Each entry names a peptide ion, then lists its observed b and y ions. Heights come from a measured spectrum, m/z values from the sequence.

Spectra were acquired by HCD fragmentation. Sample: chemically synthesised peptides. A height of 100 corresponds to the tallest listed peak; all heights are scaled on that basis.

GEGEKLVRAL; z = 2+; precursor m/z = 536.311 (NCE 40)
132.10: 4 = y1
187.07: 43 = b2
203.14: 3 = y2
244.09: 22 = b3
350.25: 9 = y6 2+
359.24: 21 = y3
373.14: 3 = b4
435.25: 5 = b8 2+
443.28: 11 = y8 2+
458.31: 67 = y4
470.76: 2 = b9 2+
507.80: 2 = y9 2+
571.39: 100 = y5
614.31: 4 = b6
699.49: 61 = y6
713.38: 1 = b7
828.53: 10 = y7
885.55: 40 = y8

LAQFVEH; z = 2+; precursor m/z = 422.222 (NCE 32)
156.08: 100 = y1
185.13: 24 = b2
285.12: 49 = y2
313.19: 6 = b3
384.19: 31 = y3
531.26: 35 = y4
559.32: 22 = b5
659.31: 8 = y5
730.35: 27 = y6

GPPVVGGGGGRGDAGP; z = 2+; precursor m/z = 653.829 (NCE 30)
155.08: 35 = b2
173.09: 16 = y2
252.13: 28 = b3
351.20: 31 = b4
450.27: 31 = b5
507.29: 8 = b6
564.31: 2 = b7
567.79: 2 = b14 2+
576.79: 7 = y14 2+
621.34: 1 = b8
625.32: 12 = y15 2+
686.32: 3 = y8
743.34: 6 = y9
800.36: 19 = y10
857.39: 100 = y11
956.45: 52 = y12
1055.52: 13 = y13
1134.57: 10 = b14
1152.58: 54 = y14

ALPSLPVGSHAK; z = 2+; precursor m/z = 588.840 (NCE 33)
147.11: 3 = y1
185.13: 6 = b2
218.15: 1 = y2
348.20: 8 = y7 2+
355.21: 4 = y3
369.21: 3 = b4
404.74: 6 = y8 2+
442.24: 2 = y4
496.78: 32 = y10 2+
499.26: 8 = y5
598.33: 5 = y6
695.38: 100 = y7
808.47: 13 = y8
895.50: 18 = y9
992.55: 25 = y10

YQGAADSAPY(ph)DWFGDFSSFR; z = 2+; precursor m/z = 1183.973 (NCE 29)
175.12: 5 = y1
292.13: 29 = b2
322.19: 3 = y2
349.15: 21 = b3
409.22: 6 = y3
420.19: 6 = b4
491.22: 5 = b5
496.25: 10 = y4
606.25: 6 = b6
643.32: 34 = y5
693.28: 4 = b7
764.32: 13 = b8
802.32: 25 = y12 2+
815.37: 34 = y7
837.83: 4 = y13 2+
962.44: 18 = y8
1148.52: 32 = y9
1263.54: 5 = y10
1603.63: 100 = y12
1674.66: 15 = y13
1761.69: 14 = y14
1947.76: 5 = y16

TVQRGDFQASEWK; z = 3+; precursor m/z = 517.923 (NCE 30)
147.11: 27 = y1
201.12: 23 = b2
333.19: 31 = y2
402.70: 3 = b7 2+
462.23: 4 = y3
549.27: 20 = y4
612.29: 3 = y10 2+
620.30: 39 = y5
657.33: 20 = b6
676.32: 100 = y11 2+
725.86: 14 = y12 2+
748.36: 9 = y6
804.40: 16 = b7
895.43: 3 = y7

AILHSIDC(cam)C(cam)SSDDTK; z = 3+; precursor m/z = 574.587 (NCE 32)
147.11: 13 = y1
185.13: 19 = b2
248.16: 60 = y2
298.21: 1 = b3
326.64: 2 = y6 2+
363.19: 15 = y3
375.71: 13 = b7 2+
406.66: 5 = y7 2+
435.27: 15 = b4
455.73: 5 = b8 2+
478.21: 16 = y4
486.67: 6 = y8 2+
522.30: 14 = b5
565.25: 49 = y5
635.39: 10 = b6
652.28: 100 = y6
712.77: 7 = y12 2+
750.41: 56 = b7
769.32: 8 = y13 2+
812.31: 37 = y7
910.45: 15 = b8
972.34: 7 = y8
1070.48: 2 = b9
1087.37: 4 = y9
1200.45: 2 = y10
1287.48: 8 = y11

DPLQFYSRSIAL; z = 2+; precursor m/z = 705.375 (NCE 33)
132.10: 23 = y1
203.14: 23 = y2
213.09: 41 = b2
326.17: 34 = b3
454.23: 24 = b4
504.25: 8 = b8 2+
547.77: 7 = b9 2+
601.30: 7 = b5
646.39: 20 = y6
809.45: 45 = y7
956.52: 100 = y8
1084.58: 66 = y9
1094.53: 13 = b9
1197.66: 16 = y10
1207.61: 10 = b10

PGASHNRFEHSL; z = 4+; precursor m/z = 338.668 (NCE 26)
110.07: 100 = imm(H)
132.10: 29 = y1
155.08: 10 = b2
219.13: 26 = y2
225.61: 9 = b5 2+
226.12: 10 = b3
313.15: 4 = b4
347.17: 7 = y8 3+
360.68: 7 = b7 2+
376.18: 15 = y9 3+
378.51: 32 = b10 3+
399.86: 9 = y10 3+
407.52: 15 = b11 3+
418.87: 24 = y11 3+
434.21: 9 = b8 2+
450.21: 15 = b5
451.73: 13 = y7 2+
485.24: 6 = y4
498.74: 67 = b9 2+
520.26: 12 = y8 2+
563.77: 18 = y9 2+
567.27: 10 = b10 2+
996.46: 5 = b9

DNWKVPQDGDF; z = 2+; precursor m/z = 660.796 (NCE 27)
166.09: 50 = y1
230.08: 31 = b2
281.11: 19 = y2
338.13: 4 = y3
416.16: 23 = b3
453.16: 6 = y4
544.25: 18 = b4
546.26: 5 = y9 2+
578.26: 2 = b10 2+
581.22: 4 = y5
643.32: 84 = b5
678.27: 100 = y6
740.37: 10 = b6
777.34: 26 = y7
868.43: 9 = b7
905.44: 24 = y8
983.46: 5 = b8
1040.48: 5 = b9
1091.52: 12 = y9
1155.51: 11 = b10

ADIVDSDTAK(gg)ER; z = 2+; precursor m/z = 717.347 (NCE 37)
175.12: 15 = y1
187.07: 12 = b2
300.16: 32 = b3
304.16: 6 = y2
399.22: 2 = b4
546.30: 9 = y3
617.34: 13 = y4
718.38: 44 = y5
833.41: 18 = y6
920.44: 59 = y7
1035.47: 100 = y8
1134.54: 43 = y9
1247.62: 3 = y10

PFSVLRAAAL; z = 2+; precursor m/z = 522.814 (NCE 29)
132.10: 14 = y1
203.14: 13 = y2
245.13: 61 = b2
332.16: 19 = b3
350.71: 4 = b6 2+
386.23: 5 = b7 2+
421.75: 20 = b8 2+
431.23: 4 = b4
457.27: 21 = b9 2+
474.29: 1 = y9 2+
501.31: 9 = y5
544.31: 1 = b5
614.40: 20 = y6
700.41: 2 = b6
713.47: 13 = y7
771.45: 1 = b7
800.50: 100 = y8
842.49: 6 = b8
913.53: 7 = b9
947.57: 38 = y9

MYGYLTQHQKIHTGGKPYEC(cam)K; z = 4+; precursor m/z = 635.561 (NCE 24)
295.11: 13 = b2
307.14: 3 = y2
348.65: 1 = y5 2+
352.13: 3 = b3
615.31: 1 = b16 3+
637.99: 6 = y16 3+
675.68: 10 = y17 3+
696.30: 3 = y5
730.04: 6 = y18 3+
749.04: 100 = y19 3+
803.40: 41 = y20 3+
841.93: 1 = y14 2+
956.48: 1 = y16 2+